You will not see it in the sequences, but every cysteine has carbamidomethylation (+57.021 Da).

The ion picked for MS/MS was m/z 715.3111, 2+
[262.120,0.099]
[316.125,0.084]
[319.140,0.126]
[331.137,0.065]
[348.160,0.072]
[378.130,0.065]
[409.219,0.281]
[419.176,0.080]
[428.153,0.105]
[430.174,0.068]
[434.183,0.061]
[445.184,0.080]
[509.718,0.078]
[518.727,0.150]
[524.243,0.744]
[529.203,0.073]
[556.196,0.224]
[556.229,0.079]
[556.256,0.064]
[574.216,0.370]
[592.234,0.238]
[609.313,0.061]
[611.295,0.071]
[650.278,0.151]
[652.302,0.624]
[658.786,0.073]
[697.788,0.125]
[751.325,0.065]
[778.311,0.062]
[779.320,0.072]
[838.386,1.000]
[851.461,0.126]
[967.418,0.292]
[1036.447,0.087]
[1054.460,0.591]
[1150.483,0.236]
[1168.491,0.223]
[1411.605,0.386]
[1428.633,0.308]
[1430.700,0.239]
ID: GGFNSEWQDFSR
Probability correct: 0.99
PTMs: none | Formula: C63H84N18O21 | Error: +1.3 ppm | Explained intensity: 66% | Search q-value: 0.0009 | Cleavage: one end was not made by the enzyme | Order taken from the database: G1-F3, S11-R12
Fragment ions:
b3	262.120
int GFN	319.140
y3	409.219
int WQD	430.174
b5-H2O	445.184
y8-H2O^2+	518.727
y4	524.243
b6-H2O	574.216
b6	592.234
y5	652.302
b7	778.311
y6	838.386
y7	967.418
y8-H2O	1036.447
y8	1054.460
y9-H2O	1150.483
b10	1168.491

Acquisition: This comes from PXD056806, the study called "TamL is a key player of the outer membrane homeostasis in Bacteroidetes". The sample derives from Flavobacterium johnsoniae. The study asks what the TamA-like lipoprotein TamL does in the Bacteroidota Flavobacterium johnsoniae, using an IPTG-controlled TamL depletion strain. Cells were grown with IPTG (TamL expressed) or without it (TamL depleted), and outer membrane fractions and outer membrane vesicles were compared by label-free proteomics, with lipidomics and pull-downs as further analyses. Experimental condition: medium: CYE medium. Proteins were subjected to digestion with trypsin. Analysis was carried out on timsTOF Pro.